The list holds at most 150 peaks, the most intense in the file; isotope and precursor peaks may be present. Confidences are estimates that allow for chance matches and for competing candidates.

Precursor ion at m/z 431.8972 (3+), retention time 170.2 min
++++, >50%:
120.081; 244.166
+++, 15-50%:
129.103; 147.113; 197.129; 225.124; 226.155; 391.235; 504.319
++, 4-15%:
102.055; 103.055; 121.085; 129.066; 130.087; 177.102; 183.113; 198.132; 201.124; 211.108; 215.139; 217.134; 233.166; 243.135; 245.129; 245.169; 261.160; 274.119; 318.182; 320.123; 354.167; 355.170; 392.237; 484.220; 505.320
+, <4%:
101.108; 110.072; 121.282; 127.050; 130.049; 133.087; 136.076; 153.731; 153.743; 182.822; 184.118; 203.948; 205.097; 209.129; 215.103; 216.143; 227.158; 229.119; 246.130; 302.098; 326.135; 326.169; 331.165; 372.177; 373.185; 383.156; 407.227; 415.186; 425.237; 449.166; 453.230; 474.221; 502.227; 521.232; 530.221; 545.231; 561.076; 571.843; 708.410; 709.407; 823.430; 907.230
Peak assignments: 101.108 imm K; 102.055 a1; 120.081 imm F; 121.085 imm F isotope; 129.103 y1-H2O; 130.087 y1-NH3; 147.113 y1; 177.102 internal GF-CO; 201.124 internal EV-CO; 205.097 internal GF; 211.108 internal EV-H2O; 215.103 internal VD; 215.139 a2; 216.143 a2 isotope; 217.134 internal FP-CO; 225.124 b2-H2O; 226.155 y2-H2O; 227.158 y2-H2O isotope; 229.119 internal EV; 233.166 internal FL-CO; 243.135 b2; 244.166 y2; 245.129 internal FP; 245.169 y2 isotope; 246.130 internal FP isotope; 261.160 internal FL; 318.182 internal GFL; 320.123 internal DGF; 354.167 b3-H2O; 355.170 b3-H2O isotope; 372.177 b3; 391.235 y3; 392.237 y3 isotope; 504.319 y4; 505.320 y4 isotope; 708.410 y6; 709.407 y6 isotope; 823.430 y7
Shortlist: {"EIEVDGFLFPK": 0.99}
Molecular formula: C62H92N12O18
Calculated monoisotopic mass: 1292.6653 Da
Share of listed intensity explained: 80%
Observed mass: 1292.670 Da

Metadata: Sampled organism(s): Homo sapiens. Peptides were generated by digestion with trypsin. Peptide fragmentation: HCD.